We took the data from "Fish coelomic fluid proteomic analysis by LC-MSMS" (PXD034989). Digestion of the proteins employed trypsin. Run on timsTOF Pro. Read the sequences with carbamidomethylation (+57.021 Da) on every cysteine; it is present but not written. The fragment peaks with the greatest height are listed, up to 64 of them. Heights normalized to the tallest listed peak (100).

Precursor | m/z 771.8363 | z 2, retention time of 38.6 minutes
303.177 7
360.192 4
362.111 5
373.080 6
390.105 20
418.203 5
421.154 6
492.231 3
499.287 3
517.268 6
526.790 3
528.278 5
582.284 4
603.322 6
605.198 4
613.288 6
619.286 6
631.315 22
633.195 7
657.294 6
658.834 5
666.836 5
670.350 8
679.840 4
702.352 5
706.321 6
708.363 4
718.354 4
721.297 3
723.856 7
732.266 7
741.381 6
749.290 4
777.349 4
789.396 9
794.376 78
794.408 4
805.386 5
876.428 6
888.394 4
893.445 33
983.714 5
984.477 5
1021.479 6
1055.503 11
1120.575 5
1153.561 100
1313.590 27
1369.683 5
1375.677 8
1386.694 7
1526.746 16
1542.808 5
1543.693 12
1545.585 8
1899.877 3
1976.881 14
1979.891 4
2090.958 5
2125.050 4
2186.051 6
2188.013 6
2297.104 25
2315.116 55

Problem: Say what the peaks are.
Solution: 303.177 (y2 +QR), 418.203 (y3 +D), 517.268 (y4 +V), 631.315 (y5 +N), 794.376 (y6 +Y), 893.445 (y7 +V), 1153.561 (y9 +PY), 1313.590 (y10 +C), 657.294 (y10^2), 390.105 (b3 +DNC), 749.290 (b6 +PYV), 777.349 (y6-17), 373.080 (b3-17), 633.195 (b5-17), 732.266 (b6-17), 362.111 (a3), 721.297 (a6), 360.192 (int(PYV)), 421.154 (int(CPY))

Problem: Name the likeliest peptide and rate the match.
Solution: DNCPYVYNVDQR (high, 99%)

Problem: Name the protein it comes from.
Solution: Thrombospondin-1 (LOC110505508, A0A8C7SQ31, Oncorhynchus mykiss), residues 813 to 824 (other genes whose proteins hold it: 26).

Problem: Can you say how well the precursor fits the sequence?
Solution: By calculation the m/z is 771.8357, which means an error of +0.7 ppm.

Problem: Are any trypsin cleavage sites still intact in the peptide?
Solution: No, none.